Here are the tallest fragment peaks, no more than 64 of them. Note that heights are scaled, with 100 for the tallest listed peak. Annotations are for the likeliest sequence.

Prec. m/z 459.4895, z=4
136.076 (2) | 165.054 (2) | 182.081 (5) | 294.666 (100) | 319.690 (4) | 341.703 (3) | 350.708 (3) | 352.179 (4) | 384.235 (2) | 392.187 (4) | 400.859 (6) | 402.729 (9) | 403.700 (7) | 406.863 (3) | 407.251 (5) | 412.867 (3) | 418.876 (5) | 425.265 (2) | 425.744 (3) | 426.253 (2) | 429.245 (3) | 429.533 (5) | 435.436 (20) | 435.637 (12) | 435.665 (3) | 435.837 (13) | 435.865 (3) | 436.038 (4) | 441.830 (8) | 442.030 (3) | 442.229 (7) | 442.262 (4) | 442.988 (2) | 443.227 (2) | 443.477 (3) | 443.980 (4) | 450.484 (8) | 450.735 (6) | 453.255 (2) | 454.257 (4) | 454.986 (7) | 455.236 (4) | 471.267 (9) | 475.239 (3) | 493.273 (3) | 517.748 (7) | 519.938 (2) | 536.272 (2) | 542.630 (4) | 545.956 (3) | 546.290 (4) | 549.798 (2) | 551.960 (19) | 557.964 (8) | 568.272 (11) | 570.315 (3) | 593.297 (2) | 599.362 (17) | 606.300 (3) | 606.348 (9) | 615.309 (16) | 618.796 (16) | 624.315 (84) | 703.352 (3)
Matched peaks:
182.08: y1+
475.24: y3+
294.67: y4++
703.35: y5+
352.18: y5++
517.75: y8++
568.27: y9++
618.80: y10++
412.87: y10+++
384.24: b3+
471.27: b4+
599.36: b5+
350.71: b6++
624.32: b11++
551.96: b14+++
570.32: y4-H2O+
453.26: b4-H2O+
341.70: b6-H2O++
493.27: b9-H2O++
615.31: b11-H2O++
454.99: precursor-H2O++++
455.24: precursor-NH3++++
407.25: int. LRH
136.08: imm(Y)
Proposed sequence: RNLSKTTTTEDLRHY - 99%
Mods: none
Elemental formula: C77H127N25O27
Monoisotopic mass: 1833.9333 Da
Error: -2.4 ppm
Share of listed intensity explained: 62%
Cleavages seen: 9 of 14
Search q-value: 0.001
Species: Chlamydomonas reinhardtii
Order taken from the database: R1-L3, T8-E10, R13-H14

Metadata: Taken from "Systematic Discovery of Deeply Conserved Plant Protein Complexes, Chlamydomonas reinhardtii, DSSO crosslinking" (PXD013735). The sample originates from Chlamydomonas reinhardtii. Sample details: run type: fraction series; strain: UTEX 90; material: whole-cell native extract; treatment: DSSO crosslinking (0.5 mM, 1 hour); extract: size exclusion chromatography fraction of native extract; fraction: SEC fraction 6. Enzyme used for proteolysis: chymotrypsin. How were the spectra acquired? On Orbitrap Fusion Lumos, using CID.